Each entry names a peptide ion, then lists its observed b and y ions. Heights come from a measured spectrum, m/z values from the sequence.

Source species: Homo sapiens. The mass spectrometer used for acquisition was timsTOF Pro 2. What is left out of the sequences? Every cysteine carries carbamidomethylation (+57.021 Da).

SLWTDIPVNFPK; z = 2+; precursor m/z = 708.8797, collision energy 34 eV
244.166 5 y2
387.203 13 b3
391.234 9 y3
488.250 34 b4
505.277 20 y4
603.277 20 b5
604.345 18 y5
701.398 100 y6
716.361 15 b6
813.414 2 b7
814.482 46 y7
912.483 12 b8
929.509 52 y8
1026.526 9 b9
1030.557 30 y9
1173.594 10 b10
1216.636 10 y10

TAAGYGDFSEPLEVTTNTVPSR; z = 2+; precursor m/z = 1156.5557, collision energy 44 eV
359.204 100 y3
458.272 78 y4
464.214 32 b5
521.235 77 b6
559.320 38 y5
636.262 55 b7
774.410 80 y7
783.331 31 b8
875.458 77 y8
974.527 65 y9
999.405 52 b10
1103.569 54 y10
1313.706 34 y12
1338.585 86 b13
1437.653 37 b14
1529.781 51 y14

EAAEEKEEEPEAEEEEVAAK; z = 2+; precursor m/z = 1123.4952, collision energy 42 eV
289.187 59 y3
517.298 100 y5
530.209 41 b5
916.389 66 b8
1045.432 43 b9
1201.558 72 y11
1271.527 51 b11
1330.601 34 y12

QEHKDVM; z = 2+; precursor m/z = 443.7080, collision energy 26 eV
395.167 48 b3
492.249 100 y4
629.308 44 y5
638.289 55 b5
758.350 9 y6

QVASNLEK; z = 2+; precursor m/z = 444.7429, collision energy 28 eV
276.155 15 y2
299.171 17 b3
386.203 18 b4
389.239 33 y3
503.282 28 y4
590.314 14 y5
661.352 100 y6
742.373 24 b7
760.420 30 y7

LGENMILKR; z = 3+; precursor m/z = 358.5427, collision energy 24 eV
303.214 81 y2
387.736 78 y6^2+
416.298 100 y3
452.258 82 y7^2+
480.768 53 y8^2+
529.382 55 y4
545.239 8 b5
658.323 9 b6
660.423 65 y5
774.465 40 y6

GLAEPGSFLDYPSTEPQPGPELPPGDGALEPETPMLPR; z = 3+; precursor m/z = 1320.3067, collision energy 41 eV
385.256 53 y3
535.271 66 y9^2+
613.349 53 y5
714.397 54 y6
759.367 33 b8
838.919 100 y16^2+
872.451 54 b9
895.461 56 y17^2+
940.492 27 y8
987.478 19 b10
1037.020 41 y20^2+
1069.535 45 y9
1085.546 42 y21^2+
1150.542 44 b11
1198.102 53 y23^2+
1405.189 41 y27^2+
1435.674 35 b14
1486.721 44 y28^2+

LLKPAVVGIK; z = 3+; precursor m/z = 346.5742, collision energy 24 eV
262.184 21 b5^2+
317.218 64 y3
406.274 7 y8^2+
416.287 82 y4
452.323 29 b4
515.355 52 y5
523.360 66 b5
586.392 38 y6
622.429 53 b6
683.445 100 y7
778.519 39 b8
811.540 27 y8

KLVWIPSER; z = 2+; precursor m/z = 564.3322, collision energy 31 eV
242.186 23 b2
341.255 31 b3
391.194 19 y3
488.246 58 y4
527.334 24 b4
601.330 100 y5
640.418 51 b5
787.410 53 y6
886.478 98 y7
953.545 21 b8
999.562 37 y8

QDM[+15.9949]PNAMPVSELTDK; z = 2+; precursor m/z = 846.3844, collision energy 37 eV
391.128 38 b3
488.181 46 b4
602.224 17 b5
605.314 21 y5
673.261 31 b6
692.346 35 y6
804.302 83 b7
888.467 100 y8
1019.508 53 y9
1090.545 8 y10
1204.588 33 y11
1301.641 8 y12

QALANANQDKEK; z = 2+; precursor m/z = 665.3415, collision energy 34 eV
313.187 24 b3
647.336 67 y5
761.379 100 y6
946.459 13 y8
1017.496 42 y9
1130.580 31 y10

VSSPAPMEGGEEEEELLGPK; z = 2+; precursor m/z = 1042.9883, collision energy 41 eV
442.230 100 b5
527.355 46 y5
656.398 41 y6
670.323 59 b7
785.440 52 y7
799.365 82 b8
856.387 67 b9
914.483 47 y8
1042.451 47 b11
1043.526 53 y9
1172.568 56 y10
1229.590 66 y11
1286.611 82 y12
1300.536 29 b13
1415.654 34 y13

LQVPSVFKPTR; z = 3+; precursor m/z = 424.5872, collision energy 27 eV
373.219 99 y3
374.229 32 y6^2+
466.272 50 y8^2+
501.314 57 y4
648.383 100 y5
747.451 18 y6
834.483 31 y7
931.536 20 y8

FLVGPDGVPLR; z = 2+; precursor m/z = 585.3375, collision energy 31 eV
261.160 15 b2
360.228 18 b3
385.256 33 y3
417.250 11 b4
484.324 13 y4
541.346 21 y5
629.329 9 b6
656.373 34 y6
686.351 9 b7
753.425 38 y7
785.419 10 b8
810.447 100 y8
909.515 66 y9
995.556 4 b10
1022.599 8 y10